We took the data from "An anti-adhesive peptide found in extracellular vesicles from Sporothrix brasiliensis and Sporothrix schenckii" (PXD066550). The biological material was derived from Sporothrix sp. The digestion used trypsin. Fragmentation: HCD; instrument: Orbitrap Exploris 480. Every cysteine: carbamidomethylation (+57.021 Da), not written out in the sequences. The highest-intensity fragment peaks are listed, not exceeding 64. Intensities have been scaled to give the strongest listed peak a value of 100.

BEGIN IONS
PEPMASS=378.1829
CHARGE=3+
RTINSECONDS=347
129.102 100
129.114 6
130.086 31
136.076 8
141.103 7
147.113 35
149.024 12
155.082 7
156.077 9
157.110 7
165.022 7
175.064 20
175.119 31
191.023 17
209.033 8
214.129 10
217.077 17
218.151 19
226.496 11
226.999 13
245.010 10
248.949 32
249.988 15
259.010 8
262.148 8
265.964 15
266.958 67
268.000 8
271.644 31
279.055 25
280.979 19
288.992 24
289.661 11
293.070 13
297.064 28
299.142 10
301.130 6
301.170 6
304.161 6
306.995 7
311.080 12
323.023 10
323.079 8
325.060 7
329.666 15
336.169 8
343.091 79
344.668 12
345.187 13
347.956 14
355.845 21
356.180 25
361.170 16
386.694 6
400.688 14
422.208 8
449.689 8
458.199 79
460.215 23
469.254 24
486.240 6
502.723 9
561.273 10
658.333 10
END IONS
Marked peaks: 147.113 -> y1 +K, 218.151 -> y2 +A, 157.110 -> b2++ +RR, 214.129 -> b3++ +N, 271.644 -> b4++ +D, 336.169 -> b5++ +E, 400.688 -> b6++ +E, 458.199 -> b7++ +D, 129.102 -> y1-H2O, 130.086 -> y1-NH3, 449.689 -> b7-NH3++, 129.114 -> a1
Assignment: RRNDEEDAK
Probability: 0.99
Molecular formula: C43H73N17O19
Monoisotopic mass: 1131.5269 Da
Cleavages seen: 7 of 8
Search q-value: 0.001
Observed mass: 1131.527 Da